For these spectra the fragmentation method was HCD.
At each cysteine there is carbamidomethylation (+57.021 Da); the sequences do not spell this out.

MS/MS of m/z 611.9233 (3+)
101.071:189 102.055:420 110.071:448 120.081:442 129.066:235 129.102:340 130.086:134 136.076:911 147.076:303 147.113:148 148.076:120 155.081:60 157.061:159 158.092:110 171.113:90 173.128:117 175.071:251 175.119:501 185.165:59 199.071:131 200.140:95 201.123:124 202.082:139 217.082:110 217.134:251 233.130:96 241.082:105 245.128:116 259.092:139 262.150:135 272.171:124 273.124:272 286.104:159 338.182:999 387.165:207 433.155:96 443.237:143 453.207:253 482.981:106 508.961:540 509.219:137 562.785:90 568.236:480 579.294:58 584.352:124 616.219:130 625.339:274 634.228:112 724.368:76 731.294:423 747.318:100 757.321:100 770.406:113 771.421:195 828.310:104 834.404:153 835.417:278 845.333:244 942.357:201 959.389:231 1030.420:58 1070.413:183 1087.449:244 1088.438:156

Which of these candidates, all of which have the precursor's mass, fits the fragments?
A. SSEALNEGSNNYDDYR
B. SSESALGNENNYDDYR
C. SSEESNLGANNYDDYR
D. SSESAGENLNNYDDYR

C
Matched ions (b and y): 8 for A, 9 for B, 13 for C and 8 for D.

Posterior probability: 99%
Peaks accounted for: 175.119 [y1]; 338.182 [y2]; 453.207 [y3]; 568.236 [y4]; 731.294 [y5]; 845.333 [y6]; 959.389 [y7]; 1030.420 [y8]; 1087.449 [y9]; 175.071 [b2]; 433.155 [b4]; 634.228 [b6]; 747.318 [b7]; 158.092 [y1-NH3]; 828.310 [y6-NH3]; 942.357 [y7-NH3]; 1070.413 [y9-NH3]; 757.321 [y13-NH3^2]; 157.061 [b2-H2O]; 286.104 [b3-H2O]; 616.219 [b6-H2O]; 147.076 [a2]; 101.071 [int(GA-CO)]; 129.066 [int(GA)]; 171.113 [int(LG)]; 199.071 [int(SE-H2O)]; 202.082 [int(SN)]; 217.082 [int(SE)]; 241.082 [int(EE-H2O)]; 259.092 [int(EE)]; 102.055 [immonium E]; 136.076 [immonium Y]